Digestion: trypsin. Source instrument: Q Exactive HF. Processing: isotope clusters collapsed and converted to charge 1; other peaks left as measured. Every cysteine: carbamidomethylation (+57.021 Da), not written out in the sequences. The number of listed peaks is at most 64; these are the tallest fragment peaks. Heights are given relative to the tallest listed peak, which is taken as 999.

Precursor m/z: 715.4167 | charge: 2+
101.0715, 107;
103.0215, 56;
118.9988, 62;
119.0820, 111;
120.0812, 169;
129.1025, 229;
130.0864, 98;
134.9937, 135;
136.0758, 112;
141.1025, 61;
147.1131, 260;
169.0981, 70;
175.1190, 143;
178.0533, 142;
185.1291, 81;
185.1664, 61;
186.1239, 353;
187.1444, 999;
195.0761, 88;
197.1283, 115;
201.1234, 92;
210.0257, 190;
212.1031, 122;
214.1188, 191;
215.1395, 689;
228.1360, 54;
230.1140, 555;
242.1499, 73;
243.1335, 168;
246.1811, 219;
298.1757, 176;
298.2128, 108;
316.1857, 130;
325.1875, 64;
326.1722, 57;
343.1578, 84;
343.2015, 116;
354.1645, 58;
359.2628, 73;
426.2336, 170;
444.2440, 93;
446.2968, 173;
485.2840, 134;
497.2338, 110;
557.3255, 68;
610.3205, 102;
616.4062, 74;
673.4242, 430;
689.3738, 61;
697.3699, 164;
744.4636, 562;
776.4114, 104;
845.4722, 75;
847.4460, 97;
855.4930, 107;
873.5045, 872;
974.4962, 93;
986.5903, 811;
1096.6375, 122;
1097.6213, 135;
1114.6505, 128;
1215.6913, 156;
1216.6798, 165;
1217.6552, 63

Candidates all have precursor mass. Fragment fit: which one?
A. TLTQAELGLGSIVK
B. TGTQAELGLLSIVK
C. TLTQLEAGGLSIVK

C; TLTQLEAGGLSIVK.

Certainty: near certain
Fragment assignments: 101.0715 is immonium Q, 129.1025 is y1-18, 130.0864 is y1-17, 147.1131 is y1, 187.1444 is a2, 197.1283 is b2-18, 201.1234 is int(LS), 212.1031 is int(TQ-18), 215.1395 is b2, 228.1360 is int(GGL), 230.1140 is int(TQ), 242.1499 is int(QL), 243.1335 is int(LE), 246.1811 is y2, 298.1757 is b3-18, 316.1857 is b3, 359.2628 is y3, 426.2336 is b4-18, 444.2440 is b4, 446.2968 is y4, 485.2840 is y10-17^2+, 557.3255 is b5, 616.4062 is y6, 673.4242 is y7, 744.4636 is y8, 855.4930 is y9-18, 873.5045 is y9, 986.5903 is y10, 1096.6375 is y11-18, 1097.6213 is y11-17, 1114.6505 is y11, 1215.6913 is y12